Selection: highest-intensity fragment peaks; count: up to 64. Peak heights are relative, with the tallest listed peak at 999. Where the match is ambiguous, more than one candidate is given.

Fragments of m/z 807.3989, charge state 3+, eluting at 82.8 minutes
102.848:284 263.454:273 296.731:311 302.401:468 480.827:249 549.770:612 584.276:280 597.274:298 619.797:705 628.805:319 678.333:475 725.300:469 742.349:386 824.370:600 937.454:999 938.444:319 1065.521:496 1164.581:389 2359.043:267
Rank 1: ALSK[Carbamidomethyl]HQDFNSAVQLVENFC[Carbamidomethyl]R, doubtful, 20%; or ALSKH[Carbamidomethyl]QDFNSAVQLVENFC[Carbamidomethyl]R, doubtful, 15%
The doubt is over which residue is modified.
Precursor neutral mass: 2419.175 Da
Assigned peaks (top candidate): y7 (937.454) | b11-H2O++ (619.797) | b9++ (549.770) | y6 (824.370) | y8 (1065.521) | b12++ (678.333) | y5 (725.300) | y9 (1164.581) | b11++ (628.805) | b10-H2O++ (584.276)

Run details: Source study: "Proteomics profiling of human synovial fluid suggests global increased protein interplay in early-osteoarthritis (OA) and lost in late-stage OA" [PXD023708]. Origin (species): Homo sapiens. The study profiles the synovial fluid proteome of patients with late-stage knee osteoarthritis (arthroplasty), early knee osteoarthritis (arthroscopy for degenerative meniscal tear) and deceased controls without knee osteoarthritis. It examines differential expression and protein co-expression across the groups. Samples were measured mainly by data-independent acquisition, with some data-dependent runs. Recorded for this sample: material: synovial fluid; clinical group: knee osteoarthritis. Enzymatic digestion was performed using trypsin. Fragmentation by HCD; spectra measured on Q Exactive HF-X.